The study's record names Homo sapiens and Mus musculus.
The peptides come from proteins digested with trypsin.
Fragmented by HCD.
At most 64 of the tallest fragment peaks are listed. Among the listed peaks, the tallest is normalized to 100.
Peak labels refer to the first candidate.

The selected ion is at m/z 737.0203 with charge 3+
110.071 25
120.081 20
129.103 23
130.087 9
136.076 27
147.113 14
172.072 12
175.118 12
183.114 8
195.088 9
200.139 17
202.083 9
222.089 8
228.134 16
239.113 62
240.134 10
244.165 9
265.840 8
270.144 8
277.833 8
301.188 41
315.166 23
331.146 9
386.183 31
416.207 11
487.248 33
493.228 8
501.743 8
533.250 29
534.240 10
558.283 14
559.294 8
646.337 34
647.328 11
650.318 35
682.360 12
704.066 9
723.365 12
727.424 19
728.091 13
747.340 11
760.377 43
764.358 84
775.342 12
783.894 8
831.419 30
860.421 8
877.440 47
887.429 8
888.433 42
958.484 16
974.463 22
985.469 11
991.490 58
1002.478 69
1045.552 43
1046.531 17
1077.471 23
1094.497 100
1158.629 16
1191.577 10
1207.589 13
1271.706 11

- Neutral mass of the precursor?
  That works out to 2208.039 Da: (m/z − 1.00728) × 3.

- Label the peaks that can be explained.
  147.11 y1 | 244.17 y2 | 301.19 y3 | 487.25 y5 | 650.32 y6 | 764.36 y7 | 877.44 y8 | 991.49 y9 | 1094.50 y10 | 1207.59 y11 | 239.11 b2 | 386.18 b3 | 533.25 b4 | 646.34 b5 | 760.38 b6 | 831.42 b7 | 416.21 b7²⁺ | 888.43 b8 | 1002.48 b9 | 501.74 b9²⁺ | 558.28 b10²⁺ | 723.37 b13²⁺ | 129.10 y1-H2O | 130.09 y1-NH3 | 747.34 y7-NH3 | 860.42 y8-NH3 | 974.46 y9-NH3 | 1077.47 y10-NH3 | 985.47 b9-NH3 | 493.23 b9-NH3²⁺ | 172.07 internal GN | 200.14 internal LN-CO | 228.13 internal LN | 331.15 internal NLC | 110.07 imm H | 120.08 imm F | 136.08 imm Y

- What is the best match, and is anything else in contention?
  THFFLNAGNLCNLNYGEGPK, 99%

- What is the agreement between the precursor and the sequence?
  With a calculated m/z of 737.0214, the error comes to -1.4 ppm.